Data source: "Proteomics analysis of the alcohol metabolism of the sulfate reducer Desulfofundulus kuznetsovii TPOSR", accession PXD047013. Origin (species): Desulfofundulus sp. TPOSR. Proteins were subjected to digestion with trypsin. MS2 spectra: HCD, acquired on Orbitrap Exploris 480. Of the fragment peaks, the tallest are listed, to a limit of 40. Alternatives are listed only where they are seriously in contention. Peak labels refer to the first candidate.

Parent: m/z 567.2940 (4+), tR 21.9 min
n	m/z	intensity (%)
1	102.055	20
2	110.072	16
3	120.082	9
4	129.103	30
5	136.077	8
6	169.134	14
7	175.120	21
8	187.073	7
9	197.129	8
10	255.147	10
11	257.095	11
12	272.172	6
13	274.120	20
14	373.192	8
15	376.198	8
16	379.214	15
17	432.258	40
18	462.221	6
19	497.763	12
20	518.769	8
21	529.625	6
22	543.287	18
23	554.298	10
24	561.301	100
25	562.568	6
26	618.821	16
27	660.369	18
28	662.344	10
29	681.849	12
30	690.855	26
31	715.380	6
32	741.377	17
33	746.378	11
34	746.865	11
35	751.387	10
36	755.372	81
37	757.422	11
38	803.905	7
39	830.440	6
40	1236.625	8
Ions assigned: 175.120: y1 +R, 432.258: y4 +GTV, 561.301: y5 +E, 660.369: y6 +V, 757.422: y7 +P, 379.214: y7(2+), 274.120: b2 +AW(ox), 373.192: b3 +V, 497.763: b8(2+), 554.298: b9(2+) +L, 1236.625: b10 +E, 618.821: b10(2+), 662.344: b11(2+) +S, 690.855: b12(2+) +G, 755.372: b13(2+) +E, 803.905: b14(2+) +P, 543.287: y5-H2O, 681.849: b12-H2O(2+), 746.378: b13-H2O(2+), 746.865: b13-NH3(2+), 169.134: int(PV-CO), 187.073: int(GE), 197.129: int(PV), 102.055: imm(E), 110.072: imm(H)
Candidates, best first:
1. AW(ox)VKLNEHLESGEPVEGTVR | likely
Observed mass: 2265.147 Da